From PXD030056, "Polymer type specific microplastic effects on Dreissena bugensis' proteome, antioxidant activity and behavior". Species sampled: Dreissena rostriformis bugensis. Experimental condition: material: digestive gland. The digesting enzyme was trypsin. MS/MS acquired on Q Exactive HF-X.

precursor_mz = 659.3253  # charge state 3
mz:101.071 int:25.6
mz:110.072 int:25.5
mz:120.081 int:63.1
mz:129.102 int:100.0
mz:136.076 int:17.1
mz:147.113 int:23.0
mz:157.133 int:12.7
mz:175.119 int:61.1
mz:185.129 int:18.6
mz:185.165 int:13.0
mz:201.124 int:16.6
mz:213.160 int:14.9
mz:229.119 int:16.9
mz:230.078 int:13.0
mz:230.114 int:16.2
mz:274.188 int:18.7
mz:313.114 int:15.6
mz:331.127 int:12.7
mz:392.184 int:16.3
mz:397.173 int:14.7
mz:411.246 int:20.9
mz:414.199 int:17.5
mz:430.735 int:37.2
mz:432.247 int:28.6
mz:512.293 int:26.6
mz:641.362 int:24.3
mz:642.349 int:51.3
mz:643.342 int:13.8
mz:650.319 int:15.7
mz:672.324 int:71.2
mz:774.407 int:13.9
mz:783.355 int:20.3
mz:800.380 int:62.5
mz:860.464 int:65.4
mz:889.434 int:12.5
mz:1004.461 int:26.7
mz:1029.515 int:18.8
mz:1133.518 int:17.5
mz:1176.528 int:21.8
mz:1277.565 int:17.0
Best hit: KLVETQTGDGFQC[Carbamidomethyl]THVR - 99%
Chemical formula: C83H134N26O28S
Calculated mass: 1974.9582 Da
Precursor mass error: -2.1 ppm
Share of listed intensity explained: 55%
Backbone bonds with an ion: 10 of 16
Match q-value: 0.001
Source protein: Cytosolic fatty-acid binding proteins domain-containing protein (DPMN_011592, A0A9D4N4D6)
Residues: 95-111
Cleavage: one end was not made by the enzyme
Peak identities:
mz:101.071 int:25.6 imm. Q
mz:110.072 int:25.5 imm. H
mz:120.081 int:63.1 imm. F
mz:129.102 int:100.0 n/a
mz:136.076 int:17.1 n/a
mz:147.113 int:23.0 n/a
mz:157.133 int:12.7 n/a
mz:175.119 int:61.1 y1
mz:185.129 int:18.6 n/a
mz:185.165 int:13.0 int LV-CO
mz:201.124 int:16.6 int VE-CO
mz:213.160 int:14.9 int LV
mz:229.119 int:16.9 int VE
mz:230.078 int:13.0 int GDG
mz:230.114 int:16.2 int TQ
mz:274.188 int:18.7 y2
mz:313.114 int:15.6 n/a
mz:331.127 int:12.7 int TGDG
mz:392.184 int:16.3 y6-NH3(2+)
mz:397.173 int:14.7 n/a
mz:411.246 int:20.9 y3
mz:414.199 int:17.5 n/a
mz:430.735 int:37.2 n/a
mz:432.247 int:28.6 n/a
mz:512.293 int:26.6 y4
mz:641.362 int:24.3 n/a
mz:642.349 int:51.3 n/a
mz:643.342 int:13.8 n/a
mz:650.319 int:15.7 n/a
mz:672.324 int:71.2 y5
mz:774.407 int:13.9 n/a
mz:783.355 int:20.3 b14(2+)
mz:800.380 int:62.5 y6
mz:860.464 int:65.4 n/a
mz:889.434 int:12.5 n/a
mz:1004.461 int:26.7 y8
mz:1029.515 int:18.8 b10
mz:1133.518 int:17.5 n/a
mz:1176.528 int:21.8 y10
mz:1277.565 int:17.0 y11